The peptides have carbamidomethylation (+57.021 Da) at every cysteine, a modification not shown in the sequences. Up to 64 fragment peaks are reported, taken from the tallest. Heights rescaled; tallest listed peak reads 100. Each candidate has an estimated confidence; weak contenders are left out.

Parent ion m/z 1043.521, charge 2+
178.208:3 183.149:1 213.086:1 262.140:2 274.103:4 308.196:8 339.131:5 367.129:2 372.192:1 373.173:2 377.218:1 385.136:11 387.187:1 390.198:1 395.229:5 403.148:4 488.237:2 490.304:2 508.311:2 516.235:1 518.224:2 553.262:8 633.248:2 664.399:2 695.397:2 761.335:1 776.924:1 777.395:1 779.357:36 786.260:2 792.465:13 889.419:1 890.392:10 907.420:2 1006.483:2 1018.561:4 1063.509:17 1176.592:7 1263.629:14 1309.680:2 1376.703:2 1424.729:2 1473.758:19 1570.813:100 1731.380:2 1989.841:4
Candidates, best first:
1. ETGDLPPISLGVQPEYQDK | 99%
Elemental formula: C92H144N22O33; Monoisotopic mass: 2085.0266 Da; Share of listed intensity explained: 85%; Bonds covered: 13 of 18; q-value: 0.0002; Observed mass: 2085.027 Da
Peaks accounted for: 213.086 -> b2-H2O, 262.140 -> y2, 274.103 -> internal TGD, 308.196 -> internal LPP, 372.192 -> y3-H2O, 373.173 -> y3-NH3, 385.136 -> b4-H2O, 387.187 -> internal TGDL, 390.198 -> y3, 395.229 -> internal PPIS, 403.148 -> b4, 488.237 -> a5, 508.311 -> internal PPISL, 516.235 -> b5, 518.224 -> internal QPEY, 553.262 -> y4, 761.335 -> y6-H2O, 777.395 -> y14-NH3++, 779.357 -> y6, 889.419 -> y7-H2O, 890.392 -> y7-NH3, 907.420 -> y7, 1006.483 -> y8, 1063.509 -> y9, 1176.592 -> y10, 1263.629 -> y11, 1376.703 -> y12, 1473.758 -> y13, 1570.813 -> y14

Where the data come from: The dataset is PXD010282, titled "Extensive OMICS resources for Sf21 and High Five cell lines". Organisms in this study: Spodoptera frugiperda and Trichoplusia ni. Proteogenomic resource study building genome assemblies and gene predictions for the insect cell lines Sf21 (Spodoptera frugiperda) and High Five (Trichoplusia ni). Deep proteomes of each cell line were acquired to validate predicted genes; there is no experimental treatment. The sample: strain: High Five; material: cells; extract: tryptic peptides, high pH reversed-phase prefractionated; method: MaxQuant Andromeda peak list, HCD FTMS. The peptides come from proteins digested with trypsin. The peak lists were processed by MaxQuant, which moves fragments of known charge to their 1+ m/z.